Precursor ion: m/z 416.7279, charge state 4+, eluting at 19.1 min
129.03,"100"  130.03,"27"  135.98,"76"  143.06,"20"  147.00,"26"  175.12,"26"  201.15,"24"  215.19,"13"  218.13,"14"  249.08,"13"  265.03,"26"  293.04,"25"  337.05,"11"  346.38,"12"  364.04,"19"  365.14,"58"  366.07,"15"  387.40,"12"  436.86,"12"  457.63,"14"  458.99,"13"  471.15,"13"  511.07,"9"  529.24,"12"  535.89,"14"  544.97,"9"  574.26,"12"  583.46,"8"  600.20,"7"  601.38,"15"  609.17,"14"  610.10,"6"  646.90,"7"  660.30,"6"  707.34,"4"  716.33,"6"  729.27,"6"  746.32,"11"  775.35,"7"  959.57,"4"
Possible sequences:
1. YEAVLEENKELKAK	99%
Elemental formula: C74H122N18O25 | Calculated monoisotopic mass: 1662.8829 Da | Error: -0.2 ppm | Share of listed intensity explained: 49% | Bonds covered: 9 of 13 | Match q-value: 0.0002 | From protein: c-Myc-binding protein (mycbp.L, A0A974HXW9) | Neutral mass: 1662.882 Da | Residues whose order the peaks leave open: Y1-E2, E7-N8, K9-L11
Marked peaks: 129.03: y1-H2O; 135.98: imm(Y); 147.00: y1; 218.13: y2; 265.03: a2; 293.04: b2; 364.04: b3; 471.15: y8-H2O 2+; 535.89: y9-H2O 2+; 544.97: y9 2+; 601.38: y10 2+; 660.30: b11 2+; 716.33: y6; 959.57: y8

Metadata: The material is from Xenopus laevis. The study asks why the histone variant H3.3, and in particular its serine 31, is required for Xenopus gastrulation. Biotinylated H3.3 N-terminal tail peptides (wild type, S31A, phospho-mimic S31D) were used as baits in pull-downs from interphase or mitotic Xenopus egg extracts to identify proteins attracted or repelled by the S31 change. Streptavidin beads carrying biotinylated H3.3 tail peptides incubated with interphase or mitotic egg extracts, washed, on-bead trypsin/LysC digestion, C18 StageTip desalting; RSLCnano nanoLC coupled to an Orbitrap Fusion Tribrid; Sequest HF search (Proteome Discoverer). Cleaved with trypsin. The method of fragmentation was HCD. Fragment masses are of low resolution, good to about 0.5 m/z.